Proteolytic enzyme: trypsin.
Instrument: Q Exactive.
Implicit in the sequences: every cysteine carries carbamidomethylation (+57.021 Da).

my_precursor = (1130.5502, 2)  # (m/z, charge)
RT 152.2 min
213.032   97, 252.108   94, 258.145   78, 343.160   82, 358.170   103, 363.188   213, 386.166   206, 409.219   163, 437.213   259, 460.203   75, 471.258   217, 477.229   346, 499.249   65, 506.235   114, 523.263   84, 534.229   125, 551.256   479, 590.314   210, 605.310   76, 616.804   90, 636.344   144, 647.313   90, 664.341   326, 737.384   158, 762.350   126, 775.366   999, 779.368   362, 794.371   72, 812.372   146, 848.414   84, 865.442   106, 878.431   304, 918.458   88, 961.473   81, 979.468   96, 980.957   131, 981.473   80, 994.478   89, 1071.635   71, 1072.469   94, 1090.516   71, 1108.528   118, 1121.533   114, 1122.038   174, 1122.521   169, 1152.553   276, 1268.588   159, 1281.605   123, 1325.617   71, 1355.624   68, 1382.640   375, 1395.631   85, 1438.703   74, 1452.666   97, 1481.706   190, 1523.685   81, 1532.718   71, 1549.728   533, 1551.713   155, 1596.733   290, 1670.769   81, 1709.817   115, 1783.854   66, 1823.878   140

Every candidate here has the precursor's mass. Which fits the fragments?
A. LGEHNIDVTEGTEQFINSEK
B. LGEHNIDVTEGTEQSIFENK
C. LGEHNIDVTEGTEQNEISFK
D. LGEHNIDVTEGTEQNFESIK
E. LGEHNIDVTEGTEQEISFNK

A: LGEHNIDVTEGTEQFINSEK. b and y ions matched to peaks: 26 for A, 21 for B, 21 for C, 21 for D and 21 for E.

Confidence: 90%
Peak labels: 363.19: y(3); 477.23: y(4); 590.31: y(5); 737.38: y(6); 865.44: y(7); 994.48: y(8); 1152.55: y(10); 1281.61: y(11); 1382.64: y(12); 1481.71: y(13); 1596.73: y(14); 1709.82: y(15); 1823.88: y(16); 980.96: y(17)^2; 437.21: b(4); 551.26: b(5); 664.34: b(6); 779.37: b(7); 878.43: b(8); 979.47: b(9); 1108.53: b(10); 1395.63: b(13); 1523.69: b(14); 762.35: b(14)^2; 1670.77: b(15); 1783.85: b(16); 258.15: y(2)-H2O; 460.20: y(4)-NH3; 848.41: y(7)-NH3; 534.23: b(5)-NH3; 647.31: b(6)-NH3; 961.47: b(9)-H2O; 1090.52: b(10)-H2O; 409.22: a(4); 523.26: a(5); 636.34: a(6); 1121.53: prec-H2O^2; 1122.04: prec-NH3^2; 252.11: int HN; 343.16: int NID